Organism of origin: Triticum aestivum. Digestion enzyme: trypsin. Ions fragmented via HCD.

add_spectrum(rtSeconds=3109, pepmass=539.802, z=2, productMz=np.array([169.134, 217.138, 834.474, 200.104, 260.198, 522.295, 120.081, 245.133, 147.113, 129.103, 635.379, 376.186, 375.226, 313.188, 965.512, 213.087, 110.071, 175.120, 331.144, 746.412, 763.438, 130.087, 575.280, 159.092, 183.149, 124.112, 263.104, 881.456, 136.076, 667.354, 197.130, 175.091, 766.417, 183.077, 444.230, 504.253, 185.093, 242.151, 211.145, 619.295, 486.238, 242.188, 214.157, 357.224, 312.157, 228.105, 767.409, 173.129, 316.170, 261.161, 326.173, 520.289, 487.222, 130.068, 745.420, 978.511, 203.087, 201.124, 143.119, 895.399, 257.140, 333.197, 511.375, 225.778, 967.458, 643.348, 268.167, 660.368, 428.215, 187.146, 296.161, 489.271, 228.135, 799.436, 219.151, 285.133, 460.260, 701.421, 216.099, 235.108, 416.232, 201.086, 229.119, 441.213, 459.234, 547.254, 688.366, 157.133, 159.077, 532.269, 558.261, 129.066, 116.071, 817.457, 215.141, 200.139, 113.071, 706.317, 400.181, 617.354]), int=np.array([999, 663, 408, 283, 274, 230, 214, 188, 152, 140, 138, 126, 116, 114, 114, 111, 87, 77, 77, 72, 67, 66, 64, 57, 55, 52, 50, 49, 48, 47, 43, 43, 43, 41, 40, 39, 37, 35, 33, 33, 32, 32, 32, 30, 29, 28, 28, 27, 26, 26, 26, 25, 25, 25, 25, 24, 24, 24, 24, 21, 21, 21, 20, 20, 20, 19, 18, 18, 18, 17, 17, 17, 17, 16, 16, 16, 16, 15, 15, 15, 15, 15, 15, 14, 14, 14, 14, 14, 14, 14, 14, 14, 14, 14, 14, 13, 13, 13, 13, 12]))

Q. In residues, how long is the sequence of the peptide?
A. Residue count: 9.

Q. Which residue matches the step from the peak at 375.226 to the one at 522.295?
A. For a gap of 147.069, the match is phenylalanine (F), with residue mass 147.068.

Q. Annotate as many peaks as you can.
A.
m/z 120.08: imm. F
m/z 129.10: y1-H2O
m/z 130.09: y1-NH3
m/z 147.11: y1
m/z 175.09: int. MA-CO
m/z 200.10: int. AQ
m/z 201.12: int. DL-CO
m/z 203.09: int. MA
m/z 214.16: int. QI-CO
m/z 217.14: a2
m/z 229.12: int. DL
m/z 235.11: int. FD-CO
m/z 242.15: int. QI
m/z 242.19: y2-H2O
m/z 245.13: b2
m/z 260.20: y2
m/z 261.16: int. IF
m/z 263.10: int. FD
m/z 313.19: int. AQI
m/z 316.17: b3
m/z 331.14: int. MAQ
m/z 375.23: y3
m/z 376.19: int. IFD
m/z 416.23: a4
m/z 444.23: b4
m/z 460.26: int. AQIF
m/z 489.27: int. IFDL
m/z 522.30: y4
m/z 635.38: y5
m/z 745.42: y6-H2O
m/z 746.41: y6-NH3
m/z 763.44: y6
m/z 834.47: y7
m/z 965.51: y8

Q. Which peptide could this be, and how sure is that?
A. LMAQIFDLK
Confidence: near certain

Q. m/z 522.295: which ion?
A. Peak m/z 522.295 -> y4: the last 4 residues (FDLK), charge 1+.